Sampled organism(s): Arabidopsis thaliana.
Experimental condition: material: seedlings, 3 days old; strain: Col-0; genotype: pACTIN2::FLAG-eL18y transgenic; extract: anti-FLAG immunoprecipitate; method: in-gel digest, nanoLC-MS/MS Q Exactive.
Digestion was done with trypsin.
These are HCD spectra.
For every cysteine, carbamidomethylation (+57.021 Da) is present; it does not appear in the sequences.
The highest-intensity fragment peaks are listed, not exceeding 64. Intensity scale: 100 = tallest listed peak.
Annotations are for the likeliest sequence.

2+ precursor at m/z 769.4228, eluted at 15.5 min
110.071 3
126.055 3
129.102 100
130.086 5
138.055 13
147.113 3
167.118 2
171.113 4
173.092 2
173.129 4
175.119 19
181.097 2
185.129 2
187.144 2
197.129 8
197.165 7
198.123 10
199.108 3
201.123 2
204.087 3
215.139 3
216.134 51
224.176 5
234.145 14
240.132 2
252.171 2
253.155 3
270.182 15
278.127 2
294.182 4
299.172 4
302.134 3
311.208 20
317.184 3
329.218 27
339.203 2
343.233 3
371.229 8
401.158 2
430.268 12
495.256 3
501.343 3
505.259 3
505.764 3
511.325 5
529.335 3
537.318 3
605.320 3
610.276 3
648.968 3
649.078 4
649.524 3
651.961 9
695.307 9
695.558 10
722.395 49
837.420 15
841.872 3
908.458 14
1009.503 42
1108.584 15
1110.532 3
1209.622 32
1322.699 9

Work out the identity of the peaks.
  175.119 y(1)
  537.318 y(4)
  722.395 y(6)
  837.420 y(7)
  908.458 y(8)
  1009.503 y(9)
  505.259 y(9)²⁺
  1108.584 y(10)
  1209.622 y(11)
  605.320 y(11)²⁺
  1322.699 y(12)
  216.134 b(2)
  329.218 b(3)
  430.268 b(4)
  529.335 b(5)
  198.123 b(2)-H2O
  199.108 b(2)-NH3
  311.208 b(3)-H2O
  511.325 b(5)-H2O
  501.343 a(5)
  173.092 internal-TA
  173.129 internal-TV-CO
  187.144 internal-IT-CO
  197.129 internal-IT-H2O
  201.123 internal-TV
  215.139 internal-IT
  343.233 internal-KIT
  505.764 y(9)²⁺ isotope

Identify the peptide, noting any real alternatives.
SKITVTADGQFSKR (prob. 99%)

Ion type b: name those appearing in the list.
b2, b3, b4 and b5.

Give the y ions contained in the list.
y1, y4, y6, y7, y8, y9, y10, y11 and y12.